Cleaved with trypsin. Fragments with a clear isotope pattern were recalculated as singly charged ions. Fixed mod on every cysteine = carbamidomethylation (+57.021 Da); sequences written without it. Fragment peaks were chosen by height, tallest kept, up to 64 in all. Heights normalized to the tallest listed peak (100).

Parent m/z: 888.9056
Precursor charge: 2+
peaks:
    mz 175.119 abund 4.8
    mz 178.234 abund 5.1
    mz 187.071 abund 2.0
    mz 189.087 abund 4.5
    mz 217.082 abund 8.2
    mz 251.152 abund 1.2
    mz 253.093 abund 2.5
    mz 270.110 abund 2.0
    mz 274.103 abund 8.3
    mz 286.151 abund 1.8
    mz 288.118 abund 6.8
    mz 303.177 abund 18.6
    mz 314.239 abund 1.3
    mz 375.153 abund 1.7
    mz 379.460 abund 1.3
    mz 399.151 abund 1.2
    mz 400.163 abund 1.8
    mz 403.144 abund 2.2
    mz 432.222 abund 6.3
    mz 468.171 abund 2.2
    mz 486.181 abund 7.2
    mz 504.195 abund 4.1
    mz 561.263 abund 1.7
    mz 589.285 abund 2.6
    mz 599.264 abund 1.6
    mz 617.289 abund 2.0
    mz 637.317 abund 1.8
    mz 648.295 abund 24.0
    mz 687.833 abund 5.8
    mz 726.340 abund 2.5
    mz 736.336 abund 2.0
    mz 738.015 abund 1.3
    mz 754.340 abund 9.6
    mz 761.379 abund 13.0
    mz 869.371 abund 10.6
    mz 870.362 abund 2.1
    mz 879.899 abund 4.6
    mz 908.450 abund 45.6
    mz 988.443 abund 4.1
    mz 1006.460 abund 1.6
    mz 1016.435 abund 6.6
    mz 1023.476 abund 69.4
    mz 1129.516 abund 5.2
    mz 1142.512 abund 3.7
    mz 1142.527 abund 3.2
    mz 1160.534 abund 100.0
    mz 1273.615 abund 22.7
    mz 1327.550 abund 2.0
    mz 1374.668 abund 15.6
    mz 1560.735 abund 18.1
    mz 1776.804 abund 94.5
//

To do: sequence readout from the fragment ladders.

The precursor has m/z 888.9056 and charge 2+, which gives a neutral mass of 1775.797 Da.

For the y series, read from the C-terminus and start from water plus a proton (19.018):
y1 175.119: +156.101 = R
y2 303.177: +128.058 = Q
y3 432.222: +129.045 = E
y4 561.263: +129.041 = E
y5 648.295: +87.032 = S
y6 761.379: +113.084 = L/I
y7 908.450: +147.071 = F
y8 1023.476: +115.026 = D
y9 1160.534: +137.058 = H
y10 1273.615: +113.081 = L/I
y11 1374.668: +101.053 = T
y? 1560.735: +186.067 = possibly W, or A + D, or E + G
Difference between MH+ and the last y ion: 216.07 = possibly D + T, or E + S

b-ion ladder, read starting at the N-terminus, from a single proton (1.007):
b2 217.082: +216.075 = possibly D + T, or E + S
b3 274.103: +57.021 = G
b4 403.144: +129.041 = E
b5 504.195: +101.051 = T
b7 754.340: +250.145 = possibly H + L/I
b8 869.371: +115.031 = D
b9 1016.435: +147.064 = F
b10 1129.516: +113.081 = L/I

The steps fix <216.075>GETLHDFLSEEQR, where a mass stands for residues that they leave open. L is written for L/I.

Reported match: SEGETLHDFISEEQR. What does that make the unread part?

SE weighs 216.075, for the gap of 216.075.
The whole peptide comes to 1775.796 Da, against 1775.797 measured.

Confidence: high
Explained peaks: y1 at 175.12 | int. EG at 187.07 | a2 at 189.09 | b2 at 217.08 | int. LH at 251.15 | int. HD at 253.09 | int. GET-H2O at 270.11 | b3 at 274.10 | y2-NH3 at 286.15 | int. GET at 288.12 | y2 at 303.18 | a4 at 375.15 | int. HDF at 400.16 | b4 at 403.14 | y3 at 432.22 | b5-H2O at 486.18 | b5 at 504.20 | y4 at 561.26 | b6-H2O at 599.26 | y10++ at 637.32 | y5 at 648.30 | y11++ at 687.83 | a7 at 726.34 | b7-H2O at 736.34 | b7 at 754.34 | y6 at 761.38 | b8 at 869.37 | parent-H2O++ at 879.90 | y7 at 908.45 | a9 at 988.44 | y8-NH3 at 1006.46 | b9 at 1016.44 | y8 at 1023.48 | b10 at 1129.52 | y9-H2O at 1142.53 | y9 at 1160.53 | y10 at 1273.62 | y11 at 1374.67 | y13 at 1560.74 | parent at 1776.80